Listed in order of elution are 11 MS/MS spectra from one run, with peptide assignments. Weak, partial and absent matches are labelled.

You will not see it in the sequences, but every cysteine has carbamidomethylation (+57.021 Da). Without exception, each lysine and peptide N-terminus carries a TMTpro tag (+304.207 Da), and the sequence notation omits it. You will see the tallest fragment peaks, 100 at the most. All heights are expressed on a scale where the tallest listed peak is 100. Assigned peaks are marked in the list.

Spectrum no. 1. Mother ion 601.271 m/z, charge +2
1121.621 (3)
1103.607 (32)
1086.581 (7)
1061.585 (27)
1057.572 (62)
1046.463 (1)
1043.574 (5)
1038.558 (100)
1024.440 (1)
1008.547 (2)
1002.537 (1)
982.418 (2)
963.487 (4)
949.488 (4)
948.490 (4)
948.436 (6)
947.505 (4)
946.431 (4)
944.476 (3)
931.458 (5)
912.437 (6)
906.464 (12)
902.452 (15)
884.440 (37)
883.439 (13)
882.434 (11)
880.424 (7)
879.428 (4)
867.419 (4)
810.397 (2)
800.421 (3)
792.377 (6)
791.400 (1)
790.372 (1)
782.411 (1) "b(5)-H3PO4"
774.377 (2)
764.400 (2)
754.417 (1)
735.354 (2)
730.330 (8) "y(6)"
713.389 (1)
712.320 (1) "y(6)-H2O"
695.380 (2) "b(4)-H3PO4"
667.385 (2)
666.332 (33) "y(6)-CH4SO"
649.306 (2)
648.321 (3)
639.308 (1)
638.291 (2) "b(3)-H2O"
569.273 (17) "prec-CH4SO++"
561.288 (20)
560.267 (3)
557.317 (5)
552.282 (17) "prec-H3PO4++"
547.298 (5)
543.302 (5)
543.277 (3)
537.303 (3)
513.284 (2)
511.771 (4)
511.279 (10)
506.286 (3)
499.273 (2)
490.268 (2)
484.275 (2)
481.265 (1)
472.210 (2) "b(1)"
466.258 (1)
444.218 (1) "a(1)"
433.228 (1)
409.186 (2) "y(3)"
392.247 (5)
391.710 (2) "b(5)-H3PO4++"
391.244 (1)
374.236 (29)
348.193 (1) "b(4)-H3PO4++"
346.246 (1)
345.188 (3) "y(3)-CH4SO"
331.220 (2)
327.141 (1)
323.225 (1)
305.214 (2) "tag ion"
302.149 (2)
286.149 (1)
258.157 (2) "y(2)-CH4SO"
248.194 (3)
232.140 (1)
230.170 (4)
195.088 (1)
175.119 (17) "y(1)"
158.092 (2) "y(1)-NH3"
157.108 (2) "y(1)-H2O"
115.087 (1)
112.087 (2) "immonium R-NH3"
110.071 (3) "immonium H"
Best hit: S[+79.9663]PSHSM[+15.9949]R
Conf.: good, 90%
Close rivals: n/a

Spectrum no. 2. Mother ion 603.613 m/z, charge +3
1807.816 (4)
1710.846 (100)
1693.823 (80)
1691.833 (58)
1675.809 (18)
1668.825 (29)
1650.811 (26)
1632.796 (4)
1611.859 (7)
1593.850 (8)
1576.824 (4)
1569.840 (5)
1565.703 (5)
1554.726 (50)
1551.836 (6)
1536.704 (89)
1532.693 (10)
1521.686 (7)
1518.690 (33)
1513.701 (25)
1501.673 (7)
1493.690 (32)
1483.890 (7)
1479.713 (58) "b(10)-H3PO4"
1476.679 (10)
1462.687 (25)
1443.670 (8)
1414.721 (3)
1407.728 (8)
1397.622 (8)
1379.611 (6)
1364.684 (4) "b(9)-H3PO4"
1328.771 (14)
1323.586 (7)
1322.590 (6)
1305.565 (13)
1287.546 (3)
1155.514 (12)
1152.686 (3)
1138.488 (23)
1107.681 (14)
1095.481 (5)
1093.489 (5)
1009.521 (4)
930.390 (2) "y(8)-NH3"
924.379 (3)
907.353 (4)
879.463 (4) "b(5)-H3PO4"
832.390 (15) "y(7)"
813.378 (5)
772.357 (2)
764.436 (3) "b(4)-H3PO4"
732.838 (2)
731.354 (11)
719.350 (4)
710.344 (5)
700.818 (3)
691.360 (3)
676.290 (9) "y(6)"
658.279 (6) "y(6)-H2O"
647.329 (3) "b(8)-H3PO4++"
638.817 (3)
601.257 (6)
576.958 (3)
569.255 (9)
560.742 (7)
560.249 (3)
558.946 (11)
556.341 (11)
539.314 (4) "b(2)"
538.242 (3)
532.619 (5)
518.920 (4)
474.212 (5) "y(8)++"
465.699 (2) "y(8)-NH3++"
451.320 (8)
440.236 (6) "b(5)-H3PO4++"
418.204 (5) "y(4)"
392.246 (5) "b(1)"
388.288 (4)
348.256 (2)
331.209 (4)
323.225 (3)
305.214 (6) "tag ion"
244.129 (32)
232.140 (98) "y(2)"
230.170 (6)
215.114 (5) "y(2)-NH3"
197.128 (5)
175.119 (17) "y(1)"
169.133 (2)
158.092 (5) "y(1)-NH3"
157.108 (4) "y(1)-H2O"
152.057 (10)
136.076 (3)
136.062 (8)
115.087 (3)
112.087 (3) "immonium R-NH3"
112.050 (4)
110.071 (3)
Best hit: SFS[+79.9663]RDREEADGR
Conf.: firm, 99%
Close rivals: n/a

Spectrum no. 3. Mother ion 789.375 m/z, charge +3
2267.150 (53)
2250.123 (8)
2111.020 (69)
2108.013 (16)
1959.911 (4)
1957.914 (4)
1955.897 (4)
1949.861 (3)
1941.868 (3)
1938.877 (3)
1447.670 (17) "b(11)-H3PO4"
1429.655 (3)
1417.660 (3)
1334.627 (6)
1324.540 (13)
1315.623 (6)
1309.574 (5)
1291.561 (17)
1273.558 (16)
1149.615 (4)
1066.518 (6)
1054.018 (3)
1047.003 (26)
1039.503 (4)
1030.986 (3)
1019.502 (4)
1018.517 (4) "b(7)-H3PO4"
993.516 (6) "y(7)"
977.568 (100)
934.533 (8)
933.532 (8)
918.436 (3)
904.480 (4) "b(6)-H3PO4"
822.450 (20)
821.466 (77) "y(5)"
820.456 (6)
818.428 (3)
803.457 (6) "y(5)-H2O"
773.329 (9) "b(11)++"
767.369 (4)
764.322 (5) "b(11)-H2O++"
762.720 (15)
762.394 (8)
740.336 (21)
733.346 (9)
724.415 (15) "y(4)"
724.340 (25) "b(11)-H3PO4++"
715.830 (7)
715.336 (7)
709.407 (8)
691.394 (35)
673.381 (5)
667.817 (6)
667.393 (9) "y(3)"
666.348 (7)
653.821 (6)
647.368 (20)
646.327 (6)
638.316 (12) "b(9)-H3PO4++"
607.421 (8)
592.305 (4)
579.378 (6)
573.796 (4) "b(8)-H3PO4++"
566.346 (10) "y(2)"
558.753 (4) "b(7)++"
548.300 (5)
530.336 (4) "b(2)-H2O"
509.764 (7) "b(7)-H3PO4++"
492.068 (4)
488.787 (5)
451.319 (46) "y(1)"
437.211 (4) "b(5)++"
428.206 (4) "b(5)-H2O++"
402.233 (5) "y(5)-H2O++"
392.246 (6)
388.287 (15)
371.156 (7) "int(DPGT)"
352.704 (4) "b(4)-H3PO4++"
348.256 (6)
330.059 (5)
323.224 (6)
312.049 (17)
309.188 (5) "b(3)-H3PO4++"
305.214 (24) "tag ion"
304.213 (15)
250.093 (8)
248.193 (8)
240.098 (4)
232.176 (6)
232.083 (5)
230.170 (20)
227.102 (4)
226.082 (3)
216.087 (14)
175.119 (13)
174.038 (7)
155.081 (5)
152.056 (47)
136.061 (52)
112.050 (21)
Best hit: RSS[+79.9663]SAENQEGDPGTDK
Conf.: tentative, 50%
Close rivals: RS[+79.9663]SSAENQEGDPGTDK [tentative, 45%]

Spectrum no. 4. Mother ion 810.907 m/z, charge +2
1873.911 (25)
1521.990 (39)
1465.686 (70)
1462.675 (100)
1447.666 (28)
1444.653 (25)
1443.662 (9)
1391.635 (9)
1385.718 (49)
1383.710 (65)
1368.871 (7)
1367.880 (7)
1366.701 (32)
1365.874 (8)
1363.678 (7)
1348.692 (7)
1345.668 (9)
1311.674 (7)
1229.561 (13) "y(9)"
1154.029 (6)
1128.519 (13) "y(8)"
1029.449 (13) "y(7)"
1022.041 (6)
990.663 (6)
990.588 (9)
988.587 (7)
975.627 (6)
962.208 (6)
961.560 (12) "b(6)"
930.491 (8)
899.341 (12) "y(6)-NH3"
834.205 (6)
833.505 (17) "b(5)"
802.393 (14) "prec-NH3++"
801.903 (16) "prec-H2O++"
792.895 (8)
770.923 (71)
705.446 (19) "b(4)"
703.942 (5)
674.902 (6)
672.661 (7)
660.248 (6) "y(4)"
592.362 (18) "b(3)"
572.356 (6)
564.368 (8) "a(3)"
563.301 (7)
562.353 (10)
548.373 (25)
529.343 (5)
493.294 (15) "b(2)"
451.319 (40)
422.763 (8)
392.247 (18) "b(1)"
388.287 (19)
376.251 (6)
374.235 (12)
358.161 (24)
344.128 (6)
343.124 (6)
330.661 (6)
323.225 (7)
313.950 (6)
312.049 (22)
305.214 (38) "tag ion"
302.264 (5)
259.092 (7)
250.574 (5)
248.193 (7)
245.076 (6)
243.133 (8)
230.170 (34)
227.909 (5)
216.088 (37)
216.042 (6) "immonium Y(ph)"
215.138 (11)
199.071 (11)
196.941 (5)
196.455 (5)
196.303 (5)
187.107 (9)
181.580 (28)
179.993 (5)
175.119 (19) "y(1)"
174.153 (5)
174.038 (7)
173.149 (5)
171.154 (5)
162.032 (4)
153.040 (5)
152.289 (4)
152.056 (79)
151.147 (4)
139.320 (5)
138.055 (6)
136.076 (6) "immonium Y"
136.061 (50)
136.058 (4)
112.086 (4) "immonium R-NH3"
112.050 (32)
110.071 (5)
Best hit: STVLQQQY[+79.9663]NR
Conf.: good, 90%
Close rivals: n/a

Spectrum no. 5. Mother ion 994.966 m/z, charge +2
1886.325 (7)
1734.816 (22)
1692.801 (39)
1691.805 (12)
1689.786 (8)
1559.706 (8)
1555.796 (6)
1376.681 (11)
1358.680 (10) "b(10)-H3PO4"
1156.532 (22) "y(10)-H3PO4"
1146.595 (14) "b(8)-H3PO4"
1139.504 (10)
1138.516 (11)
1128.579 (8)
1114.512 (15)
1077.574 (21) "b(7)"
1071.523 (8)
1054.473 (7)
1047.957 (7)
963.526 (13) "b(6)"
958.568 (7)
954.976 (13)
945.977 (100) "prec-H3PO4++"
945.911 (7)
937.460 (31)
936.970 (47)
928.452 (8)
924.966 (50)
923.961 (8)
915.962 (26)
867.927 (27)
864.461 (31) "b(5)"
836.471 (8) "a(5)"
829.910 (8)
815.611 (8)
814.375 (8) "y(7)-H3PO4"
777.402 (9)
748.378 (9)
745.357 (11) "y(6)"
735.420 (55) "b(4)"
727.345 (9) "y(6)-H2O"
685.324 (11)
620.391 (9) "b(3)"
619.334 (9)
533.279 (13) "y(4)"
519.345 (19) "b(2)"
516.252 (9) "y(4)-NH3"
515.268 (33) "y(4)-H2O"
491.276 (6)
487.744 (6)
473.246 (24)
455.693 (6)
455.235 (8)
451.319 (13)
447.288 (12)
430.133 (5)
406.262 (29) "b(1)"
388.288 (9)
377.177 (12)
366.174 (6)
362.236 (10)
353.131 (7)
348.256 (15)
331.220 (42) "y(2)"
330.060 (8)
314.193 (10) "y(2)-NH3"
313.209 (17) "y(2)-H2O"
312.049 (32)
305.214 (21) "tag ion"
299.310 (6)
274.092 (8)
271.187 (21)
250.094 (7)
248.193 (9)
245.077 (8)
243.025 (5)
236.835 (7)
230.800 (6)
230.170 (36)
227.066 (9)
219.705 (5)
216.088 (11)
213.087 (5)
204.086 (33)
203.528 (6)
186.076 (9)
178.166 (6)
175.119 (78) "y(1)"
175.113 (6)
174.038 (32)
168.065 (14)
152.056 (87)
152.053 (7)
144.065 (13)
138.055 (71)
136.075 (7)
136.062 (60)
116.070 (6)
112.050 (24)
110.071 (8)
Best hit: TLTDEVNS[+79.9663]PDSDRR
Conf.: good, 95%
Close rivals: n/a

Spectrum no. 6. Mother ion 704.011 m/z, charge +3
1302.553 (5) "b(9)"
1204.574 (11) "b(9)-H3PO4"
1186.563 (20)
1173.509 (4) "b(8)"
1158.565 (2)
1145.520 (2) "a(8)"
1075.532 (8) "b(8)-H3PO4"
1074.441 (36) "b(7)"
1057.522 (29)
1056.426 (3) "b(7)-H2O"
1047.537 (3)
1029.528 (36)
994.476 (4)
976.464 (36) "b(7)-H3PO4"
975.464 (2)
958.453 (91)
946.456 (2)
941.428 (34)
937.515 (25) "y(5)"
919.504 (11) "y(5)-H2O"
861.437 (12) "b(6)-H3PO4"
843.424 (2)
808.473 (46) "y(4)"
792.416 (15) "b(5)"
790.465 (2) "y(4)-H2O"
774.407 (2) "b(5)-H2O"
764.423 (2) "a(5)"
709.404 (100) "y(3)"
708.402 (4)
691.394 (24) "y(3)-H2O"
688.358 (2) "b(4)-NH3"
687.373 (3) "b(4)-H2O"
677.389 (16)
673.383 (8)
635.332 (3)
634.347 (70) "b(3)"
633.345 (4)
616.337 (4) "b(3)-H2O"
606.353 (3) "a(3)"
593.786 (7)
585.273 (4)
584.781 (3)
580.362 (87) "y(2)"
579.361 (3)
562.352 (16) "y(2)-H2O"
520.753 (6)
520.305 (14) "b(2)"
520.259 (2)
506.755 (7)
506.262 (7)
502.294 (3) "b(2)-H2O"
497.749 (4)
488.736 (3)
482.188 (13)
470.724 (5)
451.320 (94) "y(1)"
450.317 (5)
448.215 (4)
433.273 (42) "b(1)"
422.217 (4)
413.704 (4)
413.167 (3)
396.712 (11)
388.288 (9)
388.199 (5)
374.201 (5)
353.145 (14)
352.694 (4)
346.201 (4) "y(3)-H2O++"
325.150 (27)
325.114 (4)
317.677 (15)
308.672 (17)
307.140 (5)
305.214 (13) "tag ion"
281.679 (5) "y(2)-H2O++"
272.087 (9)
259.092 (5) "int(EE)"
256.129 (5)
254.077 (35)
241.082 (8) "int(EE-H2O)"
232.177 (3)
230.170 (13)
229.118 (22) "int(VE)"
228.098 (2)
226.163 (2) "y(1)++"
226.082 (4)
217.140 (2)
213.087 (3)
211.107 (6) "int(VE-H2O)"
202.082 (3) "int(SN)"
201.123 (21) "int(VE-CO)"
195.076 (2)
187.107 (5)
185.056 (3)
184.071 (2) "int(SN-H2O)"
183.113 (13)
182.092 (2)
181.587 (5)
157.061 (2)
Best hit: QSNASS[+79.9663]DVEVEEK
Conf.: good, 95%
Close rivals: n/a

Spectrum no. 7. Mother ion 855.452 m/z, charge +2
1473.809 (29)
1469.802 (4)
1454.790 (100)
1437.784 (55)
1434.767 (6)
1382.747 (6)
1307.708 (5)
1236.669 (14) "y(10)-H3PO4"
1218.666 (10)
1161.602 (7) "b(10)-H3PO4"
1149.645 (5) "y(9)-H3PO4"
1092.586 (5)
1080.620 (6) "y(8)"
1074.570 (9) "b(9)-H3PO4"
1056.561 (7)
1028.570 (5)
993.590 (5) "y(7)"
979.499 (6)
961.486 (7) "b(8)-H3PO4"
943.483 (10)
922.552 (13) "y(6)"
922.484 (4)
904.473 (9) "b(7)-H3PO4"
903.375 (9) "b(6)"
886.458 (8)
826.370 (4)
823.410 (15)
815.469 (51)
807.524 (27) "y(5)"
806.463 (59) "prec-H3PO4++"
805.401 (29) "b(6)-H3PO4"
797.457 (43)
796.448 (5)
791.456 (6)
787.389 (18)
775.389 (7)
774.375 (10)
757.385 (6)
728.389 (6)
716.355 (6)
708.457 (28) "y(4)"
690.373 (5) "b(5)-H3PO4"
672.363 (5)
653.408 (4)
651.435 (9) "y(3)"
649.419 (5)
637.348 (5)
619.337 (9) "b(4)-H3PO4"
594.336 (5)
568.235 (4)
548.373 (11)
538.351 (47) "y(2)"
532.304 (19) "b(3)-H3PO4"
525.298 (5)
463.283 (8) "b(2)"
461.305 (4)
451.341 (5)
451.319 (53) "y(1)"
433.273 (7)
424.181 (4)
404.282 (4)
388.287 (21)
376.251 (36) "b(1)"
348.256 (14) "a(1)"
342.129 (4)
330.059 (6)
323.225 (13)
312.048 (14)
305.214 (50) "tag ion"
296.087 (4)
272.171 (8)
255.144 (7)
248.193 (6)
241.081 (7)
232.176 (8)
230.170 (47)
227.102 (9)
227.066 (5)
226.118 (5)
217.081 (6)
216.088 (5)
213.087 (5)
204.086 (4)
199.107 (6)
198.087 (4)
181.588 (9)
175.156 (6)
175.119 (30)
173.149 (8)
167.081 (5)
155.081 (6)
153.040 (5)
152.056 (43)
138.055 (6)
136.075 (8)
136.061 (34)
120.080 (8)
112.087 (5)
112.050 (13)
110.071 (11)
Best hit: ASS[+79.9663]SADVGISK
Conf.: good, 95%
Close rivals: ASSS[+79.9663]ADVGISK [speculative, 5%]

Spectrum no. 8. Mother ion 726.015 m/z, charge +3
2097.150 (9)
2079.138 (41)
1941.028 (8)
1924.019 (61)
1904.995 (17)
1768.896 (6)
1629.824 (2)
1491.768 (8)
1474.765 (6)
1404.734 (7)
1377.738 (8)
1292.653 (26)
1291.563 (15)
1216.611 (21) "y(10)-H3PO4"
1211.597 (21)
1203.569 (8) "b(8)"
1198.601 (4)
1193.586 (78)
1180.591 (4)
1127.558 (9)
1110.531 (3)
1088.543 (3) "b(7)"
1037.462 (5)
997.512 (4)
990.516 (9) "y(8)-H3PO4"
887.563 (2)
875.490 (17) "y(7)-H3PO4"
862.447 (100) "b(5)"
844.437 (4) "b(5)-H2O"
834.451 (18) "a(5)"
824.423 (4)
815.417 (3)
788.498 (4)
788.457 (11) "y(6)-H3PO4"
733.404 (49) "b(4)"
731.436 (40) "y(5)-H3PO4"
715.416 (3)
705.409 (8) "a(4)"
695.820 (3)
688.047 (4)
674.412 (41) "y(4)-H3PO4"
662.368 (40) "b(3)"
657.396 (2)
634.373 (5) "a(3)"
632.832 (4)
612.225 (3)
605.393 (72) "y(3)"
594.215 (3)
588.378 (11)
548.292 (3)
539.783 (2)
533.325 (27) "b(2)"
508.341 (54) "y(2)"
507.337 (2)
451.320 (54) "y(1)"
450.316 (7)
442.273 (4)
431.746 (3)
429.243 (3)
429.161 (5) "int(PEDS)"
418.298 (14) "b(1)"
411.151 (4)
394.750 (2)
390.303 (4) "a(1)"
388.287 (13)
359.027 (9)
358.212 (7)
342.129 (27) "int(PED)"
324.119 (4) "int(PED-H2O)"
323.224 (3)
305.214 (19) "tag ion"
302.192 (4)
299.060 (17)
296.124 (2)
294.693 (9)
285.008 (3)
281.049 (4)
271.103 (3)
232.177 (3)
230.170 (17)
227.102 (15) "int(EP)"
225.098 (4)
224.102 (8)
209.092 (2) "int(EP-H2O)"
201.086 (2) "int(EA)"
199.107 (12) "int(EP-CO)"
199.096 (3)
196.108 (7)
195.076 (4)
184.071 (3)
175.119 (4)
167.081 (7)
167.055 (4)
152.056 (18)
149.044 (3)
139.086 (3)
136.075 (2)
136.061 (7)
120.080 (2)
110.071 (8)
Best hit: LDEAEPEDSGGS[+79.9663]PGK
Conf.: firm, 99%
Close rivals: n/a

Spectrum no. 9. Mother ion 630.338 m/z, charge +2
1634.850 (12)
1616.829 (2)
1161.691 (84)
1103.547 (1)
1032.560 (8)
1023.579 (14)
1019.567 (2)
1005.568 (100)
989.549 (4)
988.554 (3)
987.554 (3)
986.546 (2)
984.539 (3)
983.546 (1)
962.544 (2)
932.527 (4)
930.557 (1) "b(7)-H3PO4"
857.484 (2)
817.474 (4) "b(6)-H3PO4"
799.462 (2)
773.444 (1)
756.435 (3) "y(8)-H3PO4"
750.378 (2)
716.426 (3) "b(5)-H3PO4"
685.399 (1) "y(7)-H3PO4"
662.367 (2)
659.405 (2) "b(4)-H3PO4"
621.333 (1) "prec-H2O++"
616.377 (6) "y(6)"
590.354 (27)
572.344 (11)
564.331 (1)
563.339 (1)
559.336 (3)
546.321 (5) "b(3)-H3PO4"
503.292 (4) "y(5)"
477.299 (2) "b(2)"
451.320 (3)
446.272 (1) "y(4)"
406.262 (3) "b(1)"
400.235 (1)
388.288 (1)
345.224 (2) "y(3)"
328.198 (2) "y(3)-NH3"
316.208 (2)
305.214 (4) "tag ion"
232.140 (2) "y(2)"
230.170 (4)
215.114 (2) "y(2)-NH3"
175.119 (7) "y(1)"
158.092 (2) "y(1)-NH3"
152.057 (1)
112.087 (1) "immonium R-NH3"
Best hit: TAS[+79.9663]IGTLGR
Conf.: good, 90%
Close rivals: n/a

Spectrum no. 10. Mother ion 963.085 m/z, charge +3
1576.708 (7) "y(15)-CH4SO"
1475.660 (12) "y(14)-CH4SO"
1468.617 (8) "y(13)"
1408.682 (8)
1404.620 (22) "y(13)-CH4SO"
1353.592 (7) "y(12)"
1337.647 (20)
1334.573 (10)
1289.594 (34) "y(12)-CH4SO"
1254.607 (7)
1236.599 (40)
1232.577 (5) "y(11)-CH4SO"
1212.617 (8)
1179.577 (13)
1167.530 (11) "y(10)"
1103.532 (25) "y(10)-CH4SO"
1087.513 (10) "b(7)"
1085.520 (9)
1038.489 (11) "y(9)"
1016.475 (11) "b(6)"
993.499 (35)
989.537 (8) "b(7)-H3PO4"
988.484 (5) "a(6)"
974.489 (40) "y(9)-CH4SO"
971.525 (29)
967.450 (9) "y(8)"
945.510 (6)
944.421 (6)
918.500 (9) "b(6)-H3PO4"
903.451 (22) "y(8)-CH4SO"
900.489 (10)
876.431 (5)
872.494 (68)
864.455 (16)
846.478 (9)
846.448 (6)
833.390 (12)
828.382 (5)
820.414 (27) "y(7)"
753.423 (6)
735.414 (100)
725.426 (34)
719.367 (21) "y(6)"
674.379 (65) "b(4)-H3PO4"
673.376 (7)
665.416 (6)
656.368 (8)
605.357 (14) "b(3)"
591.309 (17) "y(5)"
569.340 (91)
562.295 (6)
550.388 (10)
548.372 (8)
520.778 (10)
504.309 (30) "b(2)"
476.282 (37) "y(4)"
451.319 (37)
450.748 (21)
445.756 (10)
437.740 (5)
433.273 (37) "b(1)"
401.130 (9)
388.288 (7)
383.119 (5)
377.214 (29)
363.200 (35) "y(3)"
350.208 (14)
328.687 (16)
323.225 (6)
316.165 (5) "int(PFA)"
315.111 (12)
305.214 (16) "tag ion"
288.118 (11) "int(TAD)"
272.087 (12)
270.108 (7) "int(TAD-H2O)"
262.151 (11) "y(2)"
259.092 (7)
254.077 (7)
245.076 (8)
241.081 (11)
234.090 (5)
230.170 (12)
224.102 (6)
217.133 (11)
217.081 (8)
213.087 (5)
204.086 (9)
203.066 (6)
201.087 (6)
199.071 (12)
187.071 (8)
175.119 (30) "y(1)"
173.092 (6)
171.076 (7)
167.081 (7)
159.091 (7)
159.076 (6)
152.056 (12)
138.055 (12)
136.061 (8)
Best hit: QATS[+79.9663]PFACTADGEEAM[+15.9949]TQDLTSR
Conf.: firm, 99%
Close rivals: n/a

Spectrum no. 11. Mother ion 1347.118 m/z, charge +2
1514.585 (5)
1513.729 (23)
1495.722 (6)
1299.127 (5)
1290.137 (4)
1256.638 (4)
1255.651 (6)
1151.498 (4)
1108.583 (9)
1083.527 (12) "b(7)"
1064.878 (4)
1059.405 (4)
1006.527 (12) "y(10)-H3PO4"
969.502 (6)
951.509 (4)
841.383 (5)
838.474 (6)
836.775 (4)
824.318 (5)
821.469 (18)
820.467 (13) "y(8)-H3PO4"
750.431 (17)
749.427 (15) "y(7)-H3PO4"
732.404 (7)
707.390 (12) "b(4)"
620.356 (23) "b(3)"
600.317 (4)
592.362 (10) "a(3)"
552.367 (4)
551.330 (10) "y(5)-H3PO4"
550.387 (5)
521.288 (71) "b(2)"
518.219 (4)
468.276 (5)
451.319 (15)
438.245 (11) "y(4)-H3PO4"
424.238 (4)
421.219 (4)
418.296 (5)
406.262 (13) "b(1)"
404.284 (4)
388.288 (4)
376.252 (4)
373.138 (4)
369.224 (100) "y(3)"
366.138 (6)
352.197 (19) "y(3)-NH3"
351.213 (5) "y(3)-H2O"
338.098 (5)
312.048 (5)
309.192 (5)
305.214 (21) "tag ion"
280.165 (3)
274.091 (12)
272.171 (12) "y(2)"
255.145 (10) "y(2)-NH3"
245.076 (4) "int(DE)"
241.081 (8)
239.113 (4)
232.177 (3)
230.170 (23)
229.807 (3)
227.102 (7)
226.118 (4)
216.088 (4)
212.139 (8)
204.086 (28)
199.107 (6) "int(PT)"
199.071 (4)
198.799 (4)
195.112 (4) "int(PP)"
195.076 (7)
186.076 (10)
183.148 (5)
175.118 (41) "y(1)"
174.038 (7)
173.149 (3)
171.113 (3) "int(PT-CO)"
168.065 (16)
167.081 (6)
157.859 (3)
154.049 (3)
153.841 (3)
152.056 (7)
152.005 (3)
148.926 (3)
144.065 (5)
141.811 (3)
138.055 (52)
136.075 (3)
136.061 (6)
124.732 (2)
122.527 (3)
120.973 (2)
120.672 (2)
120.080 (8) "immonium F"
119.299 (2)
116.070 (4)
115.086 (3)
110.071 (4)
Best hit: TDVSNFDEEFTGEAPTLS[+79.9663]PPR
Conf.: firm, 99%
Close rivals: n/a

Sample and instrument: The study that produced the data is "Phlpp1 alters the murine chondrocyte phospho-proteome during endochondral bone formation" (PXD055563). Derived from Mus musculus. The sample: material: chondrocytes; extract: phosphopeptide enriched (Fe-NTA); fraction: 07. Peptides were produced with trypsin as the protease. Data were collected on Orbitrap Fusion Lumos.